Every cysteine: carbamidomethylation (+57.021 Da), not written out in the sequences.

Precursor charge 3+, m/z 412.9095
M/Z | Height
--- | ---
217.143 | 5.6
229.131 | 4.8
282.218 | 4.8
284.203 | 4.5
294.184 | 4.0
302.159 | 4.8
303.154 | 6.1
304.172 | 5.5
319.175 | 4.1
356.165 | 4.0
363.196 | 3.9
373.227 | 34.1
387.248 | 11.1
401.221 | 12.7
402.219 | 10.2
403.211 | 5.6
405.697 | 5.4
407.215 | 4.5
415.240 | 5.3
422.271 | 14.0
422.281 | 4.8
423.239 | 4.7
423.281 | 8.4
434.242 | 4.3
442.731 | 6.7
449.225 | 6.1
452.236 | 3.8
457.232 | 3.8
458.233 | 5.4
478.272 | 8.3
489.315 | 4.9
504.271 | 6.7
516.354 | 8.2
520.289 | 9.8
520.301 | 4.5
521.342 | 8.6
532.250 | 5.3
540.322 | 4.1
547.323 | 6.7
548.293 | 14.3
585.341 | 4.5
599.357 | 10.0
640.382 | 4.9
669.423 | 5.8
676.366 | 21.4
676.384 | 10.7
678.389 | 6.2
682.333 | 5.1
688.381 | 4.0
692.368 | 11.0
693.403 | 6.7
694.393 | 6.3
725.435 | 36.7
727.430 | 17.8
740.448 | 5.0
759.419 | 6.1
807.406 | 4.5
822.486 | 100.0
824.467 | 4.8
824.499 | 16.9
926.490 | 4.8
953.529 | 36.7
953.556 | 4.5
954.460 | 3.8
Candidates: {"IGIMPGFVFKK": 0.99}
Formula: C61H97N13O12S
Monoisotopic mass: 1235.7100 Da
Precursor error: -2.7 ppm
Share of listed intensity explained: 35%
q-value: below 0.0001
Taxon: Chryseobacterium nematophagum
Precursor neutral mass: 1235.707 Da
Residues whose order the peaks leave open: I1-I3, G6-F7, F9-K11
Fragment matches: internal-PGFV at 401.221; b4 at 415.240; y3 at 422.281; y4 at 521.342; internal-PGFVFK at 676.384; y6 at 725.435; y7 at 822.486; y8 at 953.529

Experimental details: The sample is from Chryseobacterium nematophagum. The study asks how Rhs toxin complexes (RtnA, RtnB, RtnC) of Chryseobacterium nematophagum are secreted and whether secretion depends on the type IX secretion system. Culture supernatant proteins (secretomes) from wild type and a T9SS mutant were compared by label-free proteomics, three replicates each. Cleaved with trypsin. What were the spectra measured on? timsTOF HT.